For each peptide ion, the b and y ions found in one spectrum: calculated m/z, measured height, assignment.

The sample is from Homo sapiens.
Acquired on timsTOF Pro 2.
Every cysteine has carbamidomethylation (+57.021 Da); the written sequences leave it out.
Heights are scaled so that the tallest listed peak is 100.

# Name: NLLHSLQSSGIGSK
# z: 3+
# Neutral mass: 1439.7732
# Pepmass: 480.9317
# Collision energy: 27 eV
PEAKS
#1 291.166 : 76 "y3"
#2 341.218 : 85 "b3"
#3 404.250 : 88 "y4"
#4 461.272 : 70 "y5"
#5 478.277 : 36 "b4"
#6 548.304 : 100 "y6"
#7 550.788 : 71 "y11²⁺"
#8 565.309 : 26 "b5"
#9 607.330 : 67 "y12²⁺"
#10 635.336 : 42 "y7"
#11 663.872 : 98 "y13²⁺"
#12 678.393 : 44 "b6"
#13 763.394 : 56 "y8"
#14 806.452 : 54 "b7"
#15 876.479 : 51 "y9"
#16 963.511 : 36 "y10"
#17 980.516 : 49 "b9"
//

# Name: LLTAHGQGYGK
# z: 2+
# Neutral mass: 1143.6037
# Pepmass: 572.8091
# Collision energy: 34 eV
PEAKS
#1 328.223 : 86 "b3"
#2 399.260 : 62 "b4"
#3 424.219 : 64 "y4"
#4 536.319 : 29 "b5"
#5 609.299 : 62 "y6"
#6 746.358 : 50 "y7"
#7 817.395 : 49 "y8"
#8 918.443 : 51 "y9"
#9 941.484 : 33 "b9"
#10 998.505 : 100 "b10"
#11 1031.527 : 28 "y10"
//

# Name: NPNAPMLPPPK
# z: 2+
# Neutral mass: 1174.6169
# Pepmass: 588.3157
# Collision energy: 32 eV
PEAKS
#1 326.146 : 5 "b3"
#2 341.218 : 36 "y3"
#3 438.271 : 62 "y4"
#4 551.355 : 100 "y5"
#5 682.396 : 36 "y6"
#6 738.360 : 85 "b7"
#7 779.448 : 43 "y7"
#8 850.486 : 39 "y8"
//

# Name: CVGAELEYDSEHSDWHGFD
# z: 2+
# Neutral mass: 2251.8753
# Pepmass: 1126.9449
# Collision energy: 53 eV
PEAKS
#1 317.128 : 100 "b3"
#2 475.194 : 76 "y4"
#3 517.208 : 68 "b5"
#4 630.292 : 53 "b6"
#5 661.273 : 49 "y5"
#6 759.334 : 51 "b7"
#7 863.332 : 36 "y7"
#8 1331.492 : 24 "y11"
#9 1494.556 : 34 "y12"
//

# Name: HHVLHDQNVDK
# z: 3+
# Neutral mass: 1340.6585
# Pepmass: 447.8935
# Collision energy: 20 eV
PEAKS
#1 370.185 : 100 "b6²⁺"
#2 434.215 : 45 "b7²⁺"
#3 534.278 : 55 "y9²⁺"
#4 540.770 : 68 "b9²⁺"
#5 602.807 : 52 "y10²⁺"
#6 603.310 : 58 "y5"
#7 624.336 : 35 "b5"
#8 718.337 : 32 "y6"
#9 739.363 : 40 "b6"
#10 968.480 : 24 "y8"
//

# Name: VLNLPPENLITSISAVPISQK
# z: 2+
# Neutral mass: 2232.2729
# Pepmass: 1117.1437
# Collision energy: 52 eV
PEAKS
#1 327.203 : 100 "b3"
#2 440.287 : 39 "b4"
#3 572.340 : 56 "y5"
#4 763.435 : 70 "b7"
#5 829.478 : 13 "y8"
#6 877.478 : 20 "b8"
#7 942.562 : 33 "y9"
#8 1103.646 : 25 "b10"
//